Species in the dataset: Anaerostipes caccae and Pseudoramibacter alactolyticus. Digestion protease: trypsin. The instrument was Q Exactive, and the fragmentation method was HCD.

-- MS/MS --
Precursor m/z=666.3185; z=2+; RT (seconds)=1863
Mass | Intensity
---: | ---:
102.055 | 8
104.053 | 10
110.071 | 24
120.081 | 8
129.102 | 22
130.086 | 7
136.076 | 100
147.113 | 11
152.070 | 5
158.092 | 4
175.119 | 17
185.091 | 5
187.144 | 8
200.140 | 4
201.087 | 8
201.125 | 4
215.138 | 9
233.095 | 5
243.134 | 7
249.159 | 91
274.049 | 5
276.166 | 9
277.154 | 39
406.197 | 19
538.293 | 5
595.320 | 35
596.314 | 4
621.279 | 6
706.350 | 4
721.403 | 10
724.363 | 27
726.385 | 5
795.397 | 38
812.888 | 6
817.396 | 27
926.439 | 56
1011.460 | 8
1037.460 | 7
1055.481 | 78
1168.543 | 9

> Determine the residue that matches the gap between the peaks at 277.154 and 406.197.
Delta = 129.043; match: glutamate (E) (residue mass 129.043).

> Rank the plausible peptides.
{"YLEMAEGYVTR": 0.99}

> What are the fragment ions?
- 102.055: Imm-E
- 104.053: Imm-M
- 136.076: Imm-Y
- 158.092: y1-NH3+
- 175.119: y1+
- 201.087: int AE
- 201.125: int VT
- 215.138: int LE-CO
- 243.134: int LE
- 249.159: a2+
- 276.166: y2+
- 277.154: b2+
- 406.197: b3+
- 538.293: y4+
- 595.320: y5+
- 706.350: y6-H2O+
- 724.363: y6+
- 795.397: y7+
- 926.439: y8+
- 1037.460: y9-H2O+
- 1055.481: y9+

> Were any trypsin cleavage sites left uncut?
Missed sites: 0.

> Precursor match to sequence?
The m/z should be 666.3186 in theory, so the error is -0.2 ppm.

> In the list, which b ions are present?
b2 and b3.

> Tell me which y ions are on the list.
y1, y2, y4, y5, y6, y7, y8 and y9.